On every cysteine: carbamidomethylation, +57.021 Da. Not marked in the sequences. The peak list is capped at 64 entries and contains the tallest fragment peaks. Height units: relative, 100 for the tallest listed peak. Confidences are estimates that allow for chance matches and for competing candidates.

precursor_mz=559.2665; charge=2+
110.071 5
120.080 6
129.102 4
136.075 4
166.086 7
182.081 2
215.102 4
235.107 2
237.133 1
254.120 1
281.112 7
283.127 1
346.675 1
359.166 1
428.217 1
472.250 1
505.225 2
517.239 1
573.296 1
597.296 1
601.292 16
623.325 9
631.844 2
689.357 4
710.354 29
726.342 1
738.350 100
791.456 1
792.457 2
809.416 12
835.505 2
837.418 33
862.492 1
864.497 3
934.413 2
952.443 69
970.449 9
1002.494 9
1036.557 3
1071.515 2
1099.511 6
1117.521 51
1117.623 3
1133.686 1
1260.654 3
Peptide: DSRLEHVDF
Assignment confidence: 99%
Elemental formula: C48H72N14O17 | Theoretical neutral mass: 1116.5200 Da | Precursor mass error: -1.4 ppm | Share of listed intensity explained: 80% | Bond coverage: 7 of 8 | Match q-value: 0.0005 | Residues whose order the peaks leave open: S2-R3
Fragment ions:
110.071,immonium H
120.080,immonium F
166.086,y_1+
215.102,internal VD
237.133,internal HV
281.112,y_2+
359.166,b_3+
472.250,b_4+
517.239,y_4+
573.296,a_5+
601.292,b_5+
710.354,a_6+
738.350,b_6+
837.418,b_7+
952.443,b_8+
1002.494,y_8+
1117.521,parent+

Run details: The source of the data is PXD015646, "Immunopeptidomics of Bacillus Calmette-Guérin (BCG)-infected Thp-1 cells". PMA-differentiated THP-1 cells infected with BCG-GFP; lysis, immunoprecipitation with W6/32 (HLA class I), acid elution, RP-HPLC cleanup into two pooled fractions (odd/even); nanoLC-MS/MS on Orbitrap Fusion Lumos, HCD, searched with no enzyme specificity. There was no protease digestion in this experiment. The mass spectrometer used for acquisition was Orbitrap Fusion Lumos.